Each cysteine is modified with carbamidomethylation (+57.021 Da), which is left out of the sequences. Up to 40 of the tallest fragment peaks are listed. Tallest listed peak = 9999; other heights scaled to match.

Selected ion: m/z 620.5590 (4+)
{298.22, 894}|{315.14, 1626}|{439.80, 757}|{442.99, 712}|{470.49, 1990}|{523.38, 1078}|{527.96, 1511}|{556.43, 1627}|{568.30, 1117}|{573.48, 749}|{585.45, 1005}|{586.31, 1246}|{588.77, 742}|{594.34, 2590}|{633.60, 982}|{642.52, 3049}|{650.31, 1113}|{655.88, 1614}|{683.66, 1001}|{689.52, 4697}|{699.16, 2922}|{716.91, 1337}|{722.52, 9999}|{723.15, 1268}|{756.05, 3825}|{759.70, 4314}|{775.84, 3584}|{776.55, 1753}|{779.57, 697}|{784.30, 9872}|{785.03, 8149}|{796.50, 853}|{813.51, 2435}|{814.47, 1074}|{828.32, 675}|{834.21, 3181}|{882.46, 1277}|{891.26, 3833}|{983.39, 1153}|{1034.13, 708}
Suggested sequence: WQVTAINVGNINN(deam)DKKDETYR
Chance of being right: 0.80
Competing matches: WQVTAINVGNIN(deam)NDKKDETYR, 0.10
Positional isomers that this scan does not fully resolve.
Explained peaks, assuming the first: 568.30 -> y4; 470.49 -> y7^2+; 527.96 -> y8^2+; 585.45 -> y9^2+; 642.52 -> y10^2+; 699.16 -> y11^2+; 756.05 -> y12^2+; 784.30 -> y13^2+; 523.38 -> y13^3+; 834.21 -> y14^2+; 556.43 -> y14^3+; 891.26 -> y15^2+; 983.39 -> y17^2+; 689.52 -> y18^3+; 722.52 -> y19^3+; 315.14 -> b2; 586.31 -> b5; 813.51 -> b7; 298.22 -> b2-17; 796.50 -> b7-17; 655.88 -> b12^2+ or y17^3+; 814.47 -> b7 isotope

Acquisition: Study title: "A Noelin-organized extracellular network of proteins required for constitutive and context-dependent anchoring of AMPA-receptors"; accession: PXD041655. The study's record names Mus musculus and Rattus norvegicus. Sample details: method: Orbitrap Elite, nanoLC-MS/MS, CID top-10, positive; genotype: wild type; treatment: affinity purification with anti-GluA1-4 antibody mix. enzyme=trypsin. The fragmentation method was CID. Fragment m/z values are accurate only to about 0.5.